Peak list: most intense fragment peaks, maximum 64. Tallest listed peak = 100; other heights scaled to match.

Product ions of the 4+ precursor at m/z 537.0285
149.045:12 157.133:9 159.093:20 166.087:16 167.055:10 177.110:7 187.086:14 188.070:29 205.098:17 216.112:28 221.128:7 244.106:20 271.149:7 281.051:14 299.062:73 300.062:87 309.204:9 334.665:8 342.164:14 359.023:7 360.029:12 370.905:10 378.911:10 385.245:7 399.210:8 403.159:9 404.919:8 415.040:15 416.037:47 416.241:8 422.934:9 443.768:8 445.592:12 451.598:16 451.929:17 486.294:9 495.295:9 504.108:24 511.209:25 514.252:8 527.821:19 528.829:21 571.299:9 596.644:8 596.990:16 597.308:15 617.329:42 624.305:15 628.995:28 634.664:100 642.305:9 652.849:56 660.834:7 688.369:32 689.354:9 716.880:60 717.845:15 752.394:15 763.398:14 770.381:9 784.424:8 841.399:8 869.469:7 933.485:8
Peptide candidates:
  GWNRQAGAAGSRMNFRPGVL (confidence 0.99)
PTMs: none
Molecular formula: C92H145N33O25S
Error: +1.8 ppm
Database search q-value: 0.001
Neutral mass: 2144.085 Da
Assigned peaks:
149.045 12 unknown
157.133 9 unknown
159.093 20 imm(W)
166.087 16 unknown
167.055 10 unknown
177.110 7 unknown
187.086 14 unknown
188.070 29 unknown
205.098 17 unknown
216.112 28 a(2)
221.128 7 unknown
244.106 20 b(2)
271.149 7 unknown
281.051 14 unknown
299.062 73 unknown
300.062 87 unknown
309.204 9 unknown
334.665 8 unknown
342.164 14 unknown
359.023 7 unknown
360.029 12 unknown
370.905 10 unknown
378.911 10 unknown
385.245 7 y(4)
399.210 8 NRQ internal
403.159 9 unknown
404.919 8 unknown
415.040 15 unknown
416.037 47 unknown
416.241 8 unknown
422.934 9 unknown
443.768 8 unknown
445.592 12 unknown
451.598 16 unknown
451.929 17 unknown
486.294 9 unknown
495.295 9 unknown
504.108 24 unknown
511.209 25 unknown
514.252 8 b(4)
527.821 19 unknown
528.829 21 unknown
571.299 9 unknown
596.644 8 y(17)+++
596.990 16 unknown
597.308 15 unknown
617.329 42 y(11)++
624.305 15 b(5)-H2O
628.995 28 unknown
634.664 100 y(18)+++
642.305 9 b(5)
652.849 56 y(12)++
660.834 7 unknown
688.369 32 y(13)++
689.354 9 unknown
716.880 60 y(14)++
717.845 15 unknown
752.394 15 y(15)++
763.398 14 unknown
770.381 9 b(7)
784.424 8 unknown
841.399 8 b(8)
869.469 7 unknown
933.485 8 y(8)

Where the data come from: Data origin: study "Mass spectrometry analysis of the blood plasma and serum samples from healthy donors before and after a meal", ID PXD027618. Source species: Homo sapiens. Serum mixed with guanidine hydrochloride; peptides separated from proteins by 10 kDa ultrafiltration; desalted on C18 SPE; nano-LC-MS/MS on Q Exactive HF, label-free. Sample conditions: material: blood serum; clinical group: healthy; extract: endogenous peptides (below 10 kDa ultrafiltrate, C18 desalted). Protease digestion: not performed. Tandem mass spectra were obtained on Q Exactive HF.